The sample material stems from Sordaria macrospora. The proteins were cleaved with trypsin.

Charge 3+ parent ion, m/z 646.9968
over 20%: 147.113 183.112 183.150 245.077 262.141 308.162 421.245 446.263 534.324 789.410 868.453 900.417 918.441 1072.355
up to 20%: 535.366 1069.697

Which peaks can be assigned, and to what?
147.113 y1+ +K; 262.141 y2+ +D; 446.263 y4+ +AL; 789.410 y7+ +DEV; 918.441 y8+ +E; 308.162 b3+ +[-17.0265]-QVP; 421.245 b4+ +L; 534.324 b5+ +L; 900.417 y8-H2O+; 183.112 a2+; 245.077 int. ED

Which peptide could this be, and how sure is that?
[-17.0265]-QVPLLLNMEEDEVALDK
Estimated confidence: near certain

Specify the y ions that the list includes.
y1, y2, y4, y7 and y8.

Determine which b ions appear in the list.
b3, b4 and b5.

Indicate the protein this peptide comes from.
Probable vacuolar protein sorting-associated protein 16 homolog (SMACR_00085, A0A8S8ZK09), residues 536 to 552.

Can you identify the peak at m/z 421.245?
m/z: 421.245 | Ion: b4+ | Description: the first 4 residues (QVPL), charge 1+